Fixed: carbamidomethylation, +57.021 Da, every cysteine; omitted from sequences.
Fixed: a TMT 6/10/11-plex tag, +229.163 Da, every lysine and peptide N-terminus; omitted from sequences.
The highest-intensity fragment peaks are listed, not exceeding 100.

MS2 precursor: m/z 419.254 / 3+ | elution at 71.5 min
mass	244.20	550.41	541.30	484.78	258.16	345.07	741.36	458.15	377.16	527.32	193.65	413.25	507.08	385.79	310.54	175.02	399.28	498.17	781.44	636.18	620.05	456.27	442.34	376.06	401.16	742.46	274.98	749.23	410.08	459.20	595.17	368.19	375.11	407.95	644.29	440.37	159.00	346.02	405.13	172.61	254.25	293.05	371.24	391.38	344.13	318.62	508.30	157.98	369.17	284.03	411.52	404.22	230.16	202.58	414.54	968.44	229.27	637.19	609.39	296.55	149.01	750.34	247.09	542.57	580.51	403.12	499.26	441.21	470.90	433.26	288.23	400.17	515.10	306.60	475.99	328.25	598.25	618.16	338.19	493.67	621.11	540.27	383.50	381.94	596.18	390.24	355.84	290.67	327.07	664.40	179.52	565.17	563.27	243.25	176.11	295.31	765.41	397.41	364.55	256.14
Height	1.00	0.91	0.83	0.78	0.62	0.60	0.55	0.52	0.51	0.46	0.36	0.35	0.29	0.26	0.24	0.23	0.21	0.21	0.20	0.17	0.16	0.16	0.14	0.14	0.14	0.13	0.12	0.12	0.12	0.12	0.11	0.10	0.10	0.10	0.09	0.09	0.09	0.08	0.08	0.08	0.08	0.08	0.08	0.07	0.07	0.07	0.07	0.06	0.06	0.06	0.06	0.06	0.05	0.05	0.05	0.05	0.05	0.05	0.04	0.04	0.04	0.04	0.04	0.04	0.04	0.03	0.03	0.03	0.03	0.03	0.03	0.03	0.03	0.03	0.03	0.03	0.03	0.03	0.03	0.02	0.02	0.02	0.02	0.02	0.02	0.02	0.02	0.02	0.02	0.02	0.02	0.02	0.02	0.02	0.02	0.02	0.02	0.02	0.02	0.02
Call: REPWIGLR
Match probability: 0.99
Not ruled out: none found
Modified residues: only the fixed ones
Intensity explained: 44%
Bonds covered: 7 of 7
Precursor neutral mass: 1254.740 Da
Stretches of unproven order: none
Peak assignments:
157.98  y1-NH3
159.00  immonium W
175.02  y1
193.65  b1++
258.16  b2++
327.07  y3-H2O
345.07  y3
371.24  y6++
413.25  precursor-H2O+++
456.27  b5++
458.15  y4
459.20  y4 iso1
484.78  b6++
498.17  b2-NH3
499.26  b2-NH3 iso1
515.10  b2
541.30  b7++
595.17  b3-NH3
596.18  b3-NH3 iso1
644.29  y5
741.36  y6
742.46  y6 iso1
968.44  b6

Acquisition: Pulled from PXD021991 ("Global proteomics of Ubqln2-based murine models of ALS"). Organisms in this study: Homo sapiens and Mus musculus. The study asks how loss or mutation of the proteasome shuttle UBQLN2, linked to familial ALS/FTD, changes the proteome of mouse neural tissue. This dataset is one TMT10-plex of hippocampus from Ubqln2 knockout and wild-type littermate male mice. It was split into 12 high-pH reversed-phase fractions, each analysed by SPS-MS3. Conditions of this sample: material: hippocampus; tmt channels: Ubqln2 knockout and wild type littermates mixed; method: TMT10-plex SPS-MS3, Orbitrap Fusion; fraction: 9. The protease here was trypsin. Note that fragmentation was by CID. Fragment tolerance: 0.5 m/z.